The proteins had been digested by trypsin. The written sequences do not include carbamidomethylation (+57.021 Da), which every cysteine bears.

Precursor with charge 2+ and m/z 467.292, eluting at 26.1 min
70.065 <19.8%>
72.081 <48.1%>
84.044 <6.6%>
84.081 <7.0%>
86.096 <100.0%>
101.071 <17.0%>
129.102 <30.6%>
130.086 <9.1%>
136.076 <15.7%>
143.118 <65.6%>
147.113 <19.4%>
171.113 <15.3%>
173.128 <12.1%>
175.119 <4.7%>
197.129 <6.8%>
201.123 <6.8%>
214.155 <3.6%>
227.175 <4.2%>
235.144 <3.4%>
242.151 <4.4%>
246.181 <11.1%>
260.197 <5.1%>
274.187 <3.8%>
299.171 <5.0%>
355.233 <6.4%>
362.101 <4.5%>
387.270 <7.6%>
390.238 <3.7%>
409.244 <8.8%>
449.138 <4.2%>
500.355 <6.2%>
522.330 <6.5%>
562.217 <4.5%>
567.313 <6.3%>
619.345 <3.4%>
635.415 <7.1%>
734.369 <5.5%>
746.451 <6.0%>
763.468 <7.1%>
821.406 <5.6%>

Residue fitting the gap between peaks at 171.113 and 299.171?
Subtraction gives 128.058, which matches the residue mass of glutamine (Q) (128.059).

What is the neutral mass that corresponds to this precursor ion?
Neutral mass: 932.569 Da; formula: (m/z − 1.00728) × 2.

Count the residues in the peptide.
8 residues in total.

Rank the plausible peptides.
AVQLLYVK
Est. probability: 0.99

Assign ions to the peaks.
72.081 = Imm-V | 84.044 = Imm-Q-17 | 84.081 = Imm-K-17 | 86.096 = Imm-L/I | 101.071 = Imm-Q | 129.102 = y1-18 | 130.086 = y1-17 | 136.076 = Imm-Y | 143.118 = a2 | 147.113 = y1 | 171.113 = b2 | 214.155 = int(QL-28) | 227.175 = int(LL) | 242.151 = int(QL) | 246.181 = y2 | 299.171 = b3 | 355.233 = int(QLL) | 390.238 = int(LLY) | 409.244 = y3 | 522.330 = y4 | 635.415 = y5 | 746.451 = y6-17 | 763.468 = y6

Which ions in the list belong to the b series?
b2 and b3.

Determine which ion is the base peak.
The ion at m/z 86.096 is Imm-L/I, corresponding to the immonium ion of leucine or isoleucine.